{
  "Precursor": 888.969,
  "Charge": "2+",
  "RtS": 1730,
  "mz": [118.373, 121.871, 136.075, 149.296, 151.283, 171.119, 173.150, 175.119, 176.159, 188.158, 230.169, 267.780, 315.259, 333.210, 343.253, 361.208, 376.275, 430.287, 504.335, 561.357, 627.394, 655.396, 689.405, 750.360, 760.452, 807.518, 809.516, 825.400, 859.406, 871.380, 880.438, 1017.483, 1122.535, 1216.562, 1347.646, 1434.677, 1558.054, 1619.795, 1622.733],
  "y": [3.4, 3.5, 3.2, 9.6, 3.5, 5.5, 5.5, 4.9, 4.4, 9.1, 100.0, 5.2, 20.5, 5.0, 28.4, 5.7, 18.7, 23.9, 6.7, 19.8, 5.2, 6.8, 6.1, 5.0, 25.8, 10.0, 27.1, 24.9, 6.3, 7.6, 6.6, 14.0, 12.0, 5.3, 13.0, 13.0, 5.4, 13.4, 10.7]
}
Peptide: [+229.1629]-ISPQSC[+57.0215]DAQGQK[+229.1629] [99%]
Modifications: a TMT 6/10/11-plex tag on the N-terminus, carbamidomethylation on C6 and a TMT 6/10/11-plex tag on K12; Formula: C68[13C]8H127N19[15N]2O25S; Theoretical neutral mass: 1775.9242 Da; Intensity explained: 62%; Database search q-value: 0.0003; Source protein: Calpain-7 (Capn7, Q9R1S8); Position in protein: 192-203; Neutral mass: 1775.923 Da
Matched peaks: 376.275 [y1] | 504.335 [y2] | 561.357 [y3] | 689.405 [y4] | 760.452 [y5] | 1122.535 [y8] | 1347.646 [y10] | 1434.677 [y11] | 343.253 [b1] | 430.287 [b2] | 655.396 [b4] | 1017.483 [b7] | 1216.562 [b9] | 315.259 [a1] | 230.169 [cleaved tag]

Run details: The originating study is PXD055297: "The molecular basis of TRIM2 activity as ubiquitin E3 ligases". The study covers Homo sapiens and Mus musculus. Conditions of this sample: method: TMT isobaric labelling, high pH reversed-phase fractionation, nanoLC-MS/MS DDA; fraction: fraction 10. Proteolysis: trypsin. The peptide ions were fragmented by HCD.